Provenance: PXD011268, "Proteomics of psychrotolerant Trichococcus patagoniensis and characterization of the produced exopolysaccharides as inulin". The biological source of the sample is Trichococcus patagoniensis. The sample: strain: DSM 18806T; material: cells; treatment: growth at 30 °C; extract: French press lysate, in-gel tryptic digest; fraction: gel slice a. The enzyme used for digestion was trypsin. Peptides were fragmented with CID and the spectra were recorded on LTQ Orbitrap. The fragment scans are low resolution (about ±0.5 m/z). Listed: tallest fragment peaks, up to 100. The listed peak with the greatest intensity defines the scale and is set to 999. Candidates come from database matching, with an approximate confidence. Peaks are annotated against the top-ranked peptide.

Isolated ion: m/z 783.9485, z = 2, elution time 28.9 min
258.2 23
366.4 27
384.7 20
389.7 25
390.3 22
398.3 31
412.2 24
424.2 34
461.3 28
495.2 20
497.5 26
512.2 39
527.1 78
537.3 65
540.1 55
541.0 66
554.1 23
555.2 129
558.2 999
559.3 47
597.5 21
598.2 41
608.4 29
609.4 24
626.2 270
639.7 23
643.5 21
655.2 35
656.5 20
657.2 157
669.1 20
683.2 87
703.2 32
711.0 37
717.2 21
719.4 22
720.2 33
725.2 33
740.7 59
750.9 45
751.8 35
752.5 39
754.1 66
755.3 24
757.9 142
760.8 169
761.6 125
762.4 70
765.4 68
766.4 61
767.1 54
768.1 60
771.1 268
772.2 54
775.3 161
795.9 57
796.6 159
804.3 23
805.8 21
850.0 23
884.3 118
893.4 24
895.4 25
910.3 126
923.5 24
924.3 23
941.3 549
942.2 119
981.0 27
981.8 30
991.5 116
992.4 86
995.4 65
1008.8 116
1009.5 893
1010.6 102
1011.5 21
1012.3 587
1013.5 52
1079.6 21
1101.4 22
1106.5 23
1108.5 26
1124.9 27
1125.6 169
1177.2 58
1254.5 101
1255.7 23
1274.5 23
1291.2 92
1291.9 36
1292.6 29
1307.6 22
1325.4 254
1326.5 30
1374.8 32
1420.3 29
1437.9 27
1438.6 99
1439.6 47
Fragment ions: 424.2 = b4-H2O; 461.3 = y4; 527.1 = a5; 537.3 = b5-H2O; 540.1 = y5-H2O; 555.2 = b5; 558.2 = y5; 559.3 = y5 M+1; 598.2 = a6; 626.2 = b6; 657.2 = y6; 683.2 = b7; 771.1 = y7; 772.2 = y7 M+1; 884.3 = y8; 893.4 = b9-NH3; 910.3 = b9; 941.3 = y9; 942.2 = y9 M+1; 991.5 = b10-H2O; 995.4 = y10-NH3; 1009.5 = b10; 1010.6 = b10 M+1; 1012.3 = y10; 1106.5 = b11; 1108.5 = y11-NH3; 1125.6 = y11; 1254.5 = y12; 1274.5 = b13-NH3; 1307.6 = y13-H2O; 1325.4 = y13; 1326.5 = y13 M+1; 1438.6 = y14; 1439.6 = y14 M+1
Suggested sequence: KIAELAGLNVPANT[Formyl]K
Reliability: fairly high
Also possible: -
Mods: formylation on T14
Molecular formula: C69H119N19O22
Calculated mass: 1565.8777 Da
Intensity explained: 66%
Bonds covered: 11 of 14
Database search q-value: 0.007
Measured neutral mass: 1565.882 Da
Order not shown by the fragments: A12-K15